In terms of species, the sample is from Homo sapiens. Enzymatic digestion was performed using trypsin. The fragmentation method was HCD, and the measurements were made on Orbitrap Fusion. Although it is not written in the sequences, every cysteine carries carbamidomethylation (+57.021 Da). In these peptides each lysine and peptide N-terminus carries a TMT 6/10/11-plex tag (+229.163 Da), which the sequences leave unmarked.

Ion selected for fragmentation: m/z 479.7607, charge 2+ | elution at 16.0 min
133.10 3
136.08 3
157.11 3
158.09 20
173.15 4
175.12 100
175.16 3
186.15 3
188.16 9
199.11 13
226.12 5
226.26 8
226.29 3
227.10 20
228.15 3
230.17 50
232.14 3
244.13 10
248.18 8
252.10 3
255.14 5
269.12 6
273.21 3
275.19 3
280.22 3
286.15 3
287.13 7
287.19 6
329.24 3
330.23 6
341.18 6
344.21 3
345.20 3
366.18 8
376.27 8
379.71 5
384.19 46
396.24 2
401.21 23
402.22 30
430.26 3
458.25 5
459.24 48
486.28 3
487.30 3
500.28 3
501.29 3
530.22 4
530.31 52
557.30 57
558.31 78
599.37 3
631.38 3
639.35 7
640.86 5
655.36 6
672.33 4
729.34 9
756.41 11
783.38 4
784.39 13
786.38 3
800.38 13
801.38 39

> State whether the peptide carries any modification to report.
No, none.

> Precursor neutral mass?
957.507 Da, obtained as 2 × (m/z − 1.00728).

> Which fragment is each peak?
y(1): 175.12
y(3): 401.21
y(4): 500.28
y(5): 557.30
y(6): 672.33
b(1): 287.19
b(2): 402.22
b(3): 459.24
b(4): 558.31
b(5): 655.36
b(6): 784.39
y(1)-H2O: 157.11
y(1)-NH3: 158.09
y(2)-H2O: 286.15
y(2)-NH3: 287.13
y(3)-NH3: 384.19
a(4): 530.31
a(6): 756.41
int(PE-CO): 199.11
int(PE): 227.10
cleaved tag: 230.17

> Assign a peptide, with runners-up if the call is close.
GDGVPER
Probability: 99%

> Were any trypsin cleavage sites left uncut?
No site was missed.